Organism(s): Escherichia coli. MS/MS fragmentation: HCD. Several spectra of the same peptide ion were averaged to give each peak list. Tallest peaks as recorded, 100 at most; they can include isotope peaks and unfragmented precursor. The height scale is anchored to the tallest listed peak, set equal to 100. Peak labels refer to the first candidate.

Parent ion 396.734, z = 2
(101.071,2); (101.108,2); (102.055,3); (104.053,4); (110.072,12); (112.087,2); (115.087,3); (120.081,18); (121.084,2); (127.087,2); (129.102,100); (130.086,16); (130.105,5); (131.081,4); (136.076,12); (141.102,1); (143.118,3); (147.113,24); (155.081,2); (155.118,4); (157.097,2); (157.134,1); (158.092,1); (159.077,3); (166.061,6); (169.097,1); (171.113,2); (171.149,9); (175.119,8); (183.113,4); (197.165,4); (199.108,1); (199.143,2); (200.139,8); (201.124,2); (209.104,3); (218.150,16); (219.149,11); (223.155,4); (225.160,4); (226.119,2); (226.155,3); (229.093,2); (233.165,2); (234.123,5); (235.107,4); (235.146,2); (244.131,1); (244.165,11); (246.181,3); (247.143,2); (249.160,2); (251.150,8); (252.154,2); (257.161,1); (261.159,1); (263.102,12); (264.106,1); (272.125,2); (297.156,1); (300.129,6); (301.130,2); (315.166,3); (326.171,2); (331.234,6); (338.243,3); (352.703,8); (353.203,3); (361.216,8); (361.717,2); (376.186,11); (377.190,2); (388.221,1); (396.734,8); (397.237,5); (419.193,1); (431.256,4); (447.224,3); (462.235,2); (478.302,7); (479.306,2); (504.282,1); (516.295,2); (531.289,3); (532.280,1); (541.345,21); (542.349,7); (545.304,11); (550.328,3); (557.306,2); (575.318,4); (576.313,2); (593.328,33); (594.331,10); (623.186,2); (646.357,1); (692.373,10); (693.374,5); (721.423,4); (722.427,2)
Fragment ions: y1 (147.113) | y2 (218.150) | y3 (331.234) | y4 (478.302) | y5 (593.328) | y6 (721.423) | y6++ (361.216) | b2 (200.139) | b3 (315.166) | b4 (462.235) | b5 (575.318) | b6 (646.357) | y1-H2O (129.102) | y1-NH3 (130.086) | y2-NH3 (201.124) | y6-NH3++ (352.703) | b2-NH3 (183.113) | b3-H2O (297.156) | b5-H2O (557.306) | precursor-NH3++ (388.221) | precursor++ (396.734) | internal DFL (376.186) | internal DFLA (447.224) | internal KDFL (504.282) | imm(K) (101.108) | imm(F) (120.081) | imm(F) iso1 (121.084) | y1-H2O iso1 (130.105) | y6-NH3++ iso1 (353.203) | y6++ iso1 (361.717) | internal DFL iso1 (377.190) | precursor++ iso1 (397.237) | y4 iso1 (479.306) | b5 iso1 (576.313) | y5 iso1 (594.331) | y6 iso1 (722.427)
Putative peptide: AKDFLAK
Probability: 99%
Matched intensity: 55%